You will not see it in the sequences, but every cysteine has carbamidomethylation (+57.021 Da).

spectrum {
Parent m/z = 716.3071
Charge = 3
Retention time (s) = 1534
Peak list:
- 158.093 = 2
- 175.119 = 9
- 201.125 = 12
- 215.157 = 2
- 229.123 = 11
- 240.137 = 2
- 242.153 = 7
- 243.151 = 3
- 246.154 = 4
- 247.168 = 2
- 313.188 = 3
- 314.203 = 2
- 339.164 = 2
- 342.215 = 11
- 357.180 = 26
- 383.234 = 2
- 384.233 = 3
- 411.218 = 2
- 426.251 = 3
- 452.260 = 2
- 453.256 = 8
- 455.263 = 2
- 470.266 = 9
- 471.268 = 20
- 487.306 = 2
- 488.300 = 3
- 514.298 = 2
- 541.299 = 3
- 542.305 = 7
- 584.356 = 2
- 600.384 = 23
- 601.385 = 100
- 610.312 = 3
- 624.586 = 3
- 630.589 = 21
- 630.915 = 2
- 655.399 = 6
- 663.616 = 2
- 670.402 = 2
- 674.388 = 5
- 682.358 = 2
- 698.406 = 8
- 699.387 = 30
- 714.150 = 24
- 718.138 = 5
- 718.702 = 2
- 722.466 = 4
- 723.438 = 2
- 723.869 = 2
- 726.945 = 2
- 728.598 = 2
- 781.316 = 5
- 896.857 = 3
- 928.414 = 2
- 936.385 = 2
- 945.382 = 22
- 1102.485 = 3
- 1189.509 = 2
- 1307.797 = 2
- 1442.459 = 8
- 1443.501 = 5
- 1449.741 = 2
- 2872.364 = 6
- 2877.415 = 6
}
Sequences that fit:
1. GTVPGSSPCDSSSGTCFCKR 90%
Modified residues: only the fixed ones; Monoisotopic mass: 2145.8878 Da; Precursor error: +5.4 ppm; Explained intensity: 16%; Backbone bonds with an ion: 9 of 19; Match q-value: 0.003; Source protein: Laminin subunit beta-2 (Lamb2, Q61292); Neutral mass: 2145.899 Da; Order not shown by the fragments: G1-T2, G5-S7, P8-D10, G14-C16, F17-K19
Peak annotations: y1 at 175.119, y4 at 610.312, y7 at 928.414, y9 at 1102.485, y10 at 1189.509, y13^2+ at 781.316, y16^2+ at 896.857, y17^2+ at 945.382, y17^3+ at 630.589, y18^3+ at 663.616, y1-17 at 158.093, y17-18^2+ at 936.385, b3-18 at 240.137

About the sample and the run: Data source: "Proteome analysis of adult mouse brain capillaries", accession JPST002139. Material from Mus musculus was analysed. Recorded for this sample: time: adult. The enzyme used for digestion was trypsin. The experiment used TripleTOF 5600 as its mass spectrometer.